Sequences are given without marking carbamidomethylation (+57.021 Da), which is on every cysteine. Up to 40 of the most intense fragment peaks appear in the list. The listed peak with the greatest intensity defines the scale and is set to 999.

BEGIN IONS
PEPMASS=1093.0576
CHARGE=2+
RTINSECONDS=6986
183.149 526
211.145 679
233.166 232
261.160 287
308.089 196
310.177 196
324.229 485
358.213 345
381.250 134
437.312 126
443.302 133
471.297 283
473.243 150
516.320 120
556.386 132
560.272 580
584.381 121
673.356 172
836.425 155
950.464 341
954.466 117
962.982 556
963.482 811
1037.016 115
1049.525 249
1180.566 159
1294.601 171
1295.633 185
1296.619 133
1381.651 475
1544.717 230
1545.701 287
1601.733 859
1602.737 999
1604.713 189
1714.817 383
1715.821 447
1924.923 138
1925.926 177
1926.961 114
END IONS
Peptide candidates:
- IFPLLGYSNMVNYISYYK, 99%
Theoretical neutral mass: 2184.0965 Da | Error: +1.9 ppm | Backbone bonds with an ion: 14 of 17 | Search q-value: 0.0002 | From protein: Hemelipoglycoprotein, putative (IscW_ISCW024299, B7PJC0) | Taxon: Ixodes scapularis | Observed mass: 2184.101 Da
Interpreted peaks: 1602.737 is y13+ isotope | 1601.733 is y13+ | 963.482 is y16++ isotope | 211.145 is int(PL) | 560.272 is y4+ | 962.982 is y16++ | 183.149 is int(PL-CO) | 324.229 is int(PLL) | 1381.651 is y11+ | 1715.821 is y14+ isotope | 1714.817 is y14+ | 358.213 is b3+ | 950.464 is y7+ | 261.160 is b2+ | 471.297 is b4+ | 1049.525 is y8+ | 233.166 is a2+ | 1544.717 is y12+ | 310.177 is y2+ | 673.356 is y5+ | 1180.566 is y9+ | 836.425 is y6+ | 473.243 is y3+ | 381.250 is int(PLLG) | 443.302 is a4+ | 556.386 is a5+ | 584.381 is b5+ | 954.466 is y16-NH3++

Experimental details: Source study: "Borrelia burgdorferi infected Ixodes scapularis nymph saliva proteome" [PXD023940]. Saliva collected into 2% pilocarpine-PBS; about 2 µg protein digested in-solution with trypsin in 2 M urea, reduced with TCEP, alkylated with iodoacetamide; nanoflow LC-MS/MS on a Q Exactive; spectral counting (NSAF). The sample: organism: Ixodes scapularis; material: saliva. Proteins were subjected to digestion with trypsin. The instrument in this experiment was Q Exactive.